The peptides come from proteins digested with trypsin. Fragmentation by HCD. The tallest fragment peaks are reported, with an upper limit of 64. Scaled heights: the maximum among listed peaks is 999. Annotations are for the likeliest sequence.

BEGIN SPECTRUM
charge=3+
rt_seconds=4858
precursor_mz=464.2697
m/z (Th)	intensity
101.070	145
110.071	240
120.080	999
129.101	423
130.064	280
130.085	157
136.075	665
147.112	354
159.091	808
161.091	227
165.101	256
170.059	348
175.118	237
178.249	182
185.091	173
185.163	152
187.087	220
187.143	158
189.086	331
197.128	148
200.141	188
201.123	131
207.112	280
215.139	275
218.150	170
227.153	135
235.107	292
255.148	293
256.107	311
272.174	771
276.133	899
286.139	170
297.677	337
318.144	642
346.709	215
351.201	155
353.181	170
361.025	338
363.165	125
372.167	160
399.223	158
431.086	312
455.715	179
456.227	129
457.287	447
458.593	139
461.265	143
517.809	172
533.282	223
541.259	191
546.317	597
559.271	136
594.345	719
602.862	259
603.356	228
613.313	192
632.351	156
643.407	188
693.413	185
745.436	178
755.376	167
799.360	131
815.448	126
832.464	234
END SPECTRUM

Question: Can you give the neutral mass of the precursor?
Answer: The expression (m/z − 1.00728) × 3 evaluates to 1389.787 Da.

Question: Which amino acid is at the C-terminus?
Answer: Arginine, R.

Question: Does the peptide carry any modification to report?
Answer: No reportable modification.

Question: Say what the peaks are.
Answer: 159.09 [Imm-W] | 272.17 [y2] | 594.35 [y5] | 546.32 [y10²⁺] | 457.29 [y4] | 297.68 [y5²⁺] | 255.15 [y2-NH3] | 602.86 [y11²⁺] | 110.07 [Imm-H] | 175.12 [y1] | 693.41 [y6] | 517.81 [y9²⁺] | 286.14 [internal-GLD] | 399.22 [internal-IGLD] | 461.27 [y8²⁺] | 458.59 [p-NH3³⁺]

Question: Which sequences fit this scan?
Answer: WIGLDLVHGKPR
Probability correct: 99%

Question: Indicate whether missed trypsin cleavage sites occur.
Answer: No, none.